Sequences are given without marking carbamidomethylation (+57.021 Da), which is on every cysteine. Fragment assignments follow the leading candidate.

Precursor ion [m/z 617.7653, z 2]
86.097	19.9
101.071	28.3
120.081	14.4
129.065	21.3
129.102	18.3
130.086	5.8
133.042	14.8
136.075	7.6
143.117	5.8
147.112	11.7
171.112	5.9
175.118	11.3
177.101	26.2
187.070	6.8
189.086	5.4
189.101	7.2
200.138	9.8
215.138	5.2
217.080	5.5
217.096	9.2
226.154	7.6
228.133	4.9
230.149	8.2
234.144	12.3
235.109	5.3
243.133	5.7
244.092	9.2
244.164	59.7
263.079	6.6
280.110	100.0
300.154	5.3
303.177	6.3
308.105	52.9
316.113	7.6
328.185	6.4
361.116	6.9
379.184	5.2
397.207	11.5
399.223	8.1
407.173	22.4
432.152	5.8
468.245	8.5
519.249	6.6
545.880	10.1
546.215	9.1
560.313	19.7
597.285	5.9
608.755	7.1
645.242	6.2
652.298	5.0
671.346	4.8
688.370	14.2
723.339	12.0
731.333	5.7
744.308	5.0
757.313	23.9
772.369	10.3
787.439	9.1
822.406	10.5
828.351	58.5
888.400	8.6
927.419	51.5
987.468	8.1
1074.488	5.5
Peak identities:
m/z 120.081: Imm-F
m/z 129.102: y1-H2O
m/z 130.086: y1-NH3
m/z 133.042: a1
m/z 136.075: Imm-Y
m/z 143.117: int VA-CO
m/z 147.112: y1
m/z 171.112: int VA
m/z 234.144: y2
m/z 235.109: int AY
m/z 280.110: a2
m/z 308.105: b2
m/z 361.116: int ACE
m/z 397.207: y3
m/z 407.173: b3
m/z 432.152: int ACEA
m/z 468.245: y4
m/z 597.285: y5
m/z 608.755: precursor-H2O^2
m/z 757.313: y6
m/z 828.351: y7
m/z 927.419: y8
m/z 1074.488: y9
Putative peptide: CFVACEAYSK, probability 0.99
Modifications: only the fixed ones; Molecular formula: C53H79N13O17S2; Calculated mass: 1233.5158 Da; Intensity explained: 51%; Backbone bonds with an ion: 9 of 9; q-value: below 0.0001; Order not shown by the fragments: none

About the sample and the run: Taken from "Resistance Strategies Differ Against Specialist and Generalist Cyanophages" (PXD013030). Sample details: organism: Synechococcus; treatment: cyanophage infection. Enzyme used for proteolysis: trypsin. Spectra from Q Exactive, fragmentation method HCD.